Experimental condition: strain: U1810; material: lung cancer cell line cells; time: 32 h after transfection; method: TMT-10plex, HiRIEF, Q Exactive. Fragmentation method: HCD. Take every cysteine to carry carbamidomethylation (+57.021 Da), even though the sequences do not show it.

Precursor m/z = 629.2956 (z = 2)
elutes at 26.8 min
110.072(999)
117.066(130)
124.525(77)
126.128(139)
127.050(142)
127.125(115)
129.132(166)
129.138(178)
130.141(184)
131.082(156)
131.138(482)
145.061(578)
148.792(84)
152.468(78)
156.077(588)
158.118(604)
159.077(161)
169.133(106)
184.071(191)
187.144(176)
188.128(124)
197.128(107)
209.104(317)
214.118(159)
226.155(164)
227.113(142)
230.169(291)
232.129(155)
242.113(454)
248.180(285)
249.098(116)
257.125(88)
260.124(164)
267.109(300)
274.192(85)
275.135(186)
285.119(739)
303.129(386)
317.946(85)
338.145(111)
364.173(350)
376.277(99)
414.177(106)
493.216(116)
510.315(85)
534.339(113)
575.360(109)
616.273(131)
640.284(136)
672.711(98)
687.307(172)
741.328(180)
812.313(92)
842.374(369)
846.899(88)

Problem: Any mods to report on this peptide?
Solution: Yes, this peptide carries carbamylation on the N-terminus.

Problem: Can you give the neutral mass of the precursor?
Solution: The expression (m/z − 1.00728) × 2 evaluates to 1256.577 Da.

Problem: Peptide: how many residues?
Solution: 11 residues.

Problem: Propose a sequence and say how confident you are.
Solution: (+43.01)-TGTITTFEHAH (99%)

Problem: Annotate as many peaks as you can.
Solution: 110.07 (imm. H), 117.07 (a1), 131.08 (int GT-28), 145.06 (b1), 156.08 (y1), 159.08 (int GT), 184.07 (b2-18), 209.10 (y2-18), 227.11 (y2), 249.10 (int EH-18), 267.11 (int EH), 275.14 (a3), 285.12 (b3-18), 303.13 (b3), 338.15 (int EHA), 364.17 (y3), 414.18 (int FEH), 493.22 (y4), 640.28 (y5), 741.33 (y6), 842.37 (y7)

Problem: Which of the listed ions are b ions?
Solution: b1 and b3.

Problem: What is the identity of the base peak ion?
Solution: The ion at m/z 110.072 is imm. H, corresponding to the immonium ion of histidine.